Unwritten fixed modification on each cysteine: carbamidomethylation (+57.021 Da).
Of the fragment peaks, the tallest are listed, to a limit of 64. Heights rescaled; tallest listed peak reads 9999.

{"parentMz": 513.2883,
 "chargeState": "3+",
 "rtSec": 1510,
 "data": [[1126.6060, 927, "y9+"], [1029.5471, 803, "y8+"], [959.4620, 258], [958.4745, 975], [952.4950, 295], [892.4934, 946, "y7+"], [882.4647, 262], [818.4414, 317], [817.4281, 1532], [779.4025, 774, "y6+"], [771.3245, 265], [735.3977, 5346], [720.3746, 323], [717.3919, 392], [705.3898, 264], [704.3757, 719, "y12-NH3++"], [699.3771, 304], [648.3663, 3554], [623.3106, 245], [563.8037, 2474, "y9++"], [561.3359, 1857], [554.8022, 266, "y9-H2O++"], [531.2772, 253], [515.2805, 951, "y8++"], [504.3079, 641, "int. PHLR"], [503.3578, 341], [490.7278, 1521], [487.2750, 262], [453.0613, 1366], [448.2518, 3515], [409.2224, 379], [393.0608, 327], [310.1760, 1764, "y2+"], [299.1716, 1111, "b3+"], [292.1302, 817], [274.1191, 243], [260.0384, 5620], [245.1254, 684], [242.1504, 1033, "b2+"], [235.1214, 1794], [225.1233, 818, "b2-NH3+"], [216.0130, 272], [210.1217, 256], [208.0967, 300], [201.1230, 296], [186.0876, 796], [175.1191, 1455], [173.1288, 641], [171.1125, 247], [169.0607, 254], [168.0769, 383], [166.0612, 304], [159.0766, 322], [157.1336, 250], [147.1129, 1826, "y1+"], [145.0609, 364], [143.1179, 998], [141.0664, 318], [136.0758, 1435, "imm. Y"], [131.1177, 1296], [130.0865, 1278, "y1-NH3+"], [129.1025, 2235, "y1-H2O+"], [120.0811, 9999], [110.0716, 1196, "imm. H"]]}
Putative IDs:
1) IQGIPHLRPSEYK	firm
PTMs: none; Calculated mass: 1536.8413 Da; Mass error: +1.2 ppm; Explained intensity: 29%; Bonds covered: 8 of 12; Residues the ladder does not order: I1-Q2, R8-E11

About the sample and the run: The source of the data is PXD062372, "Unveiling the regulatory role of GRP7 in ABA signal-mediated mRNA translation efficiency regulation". The sample is from Arabidopsis thaliana. The peptides result from digestion with trypsin. Tandem mass spectra were obtained by HCD.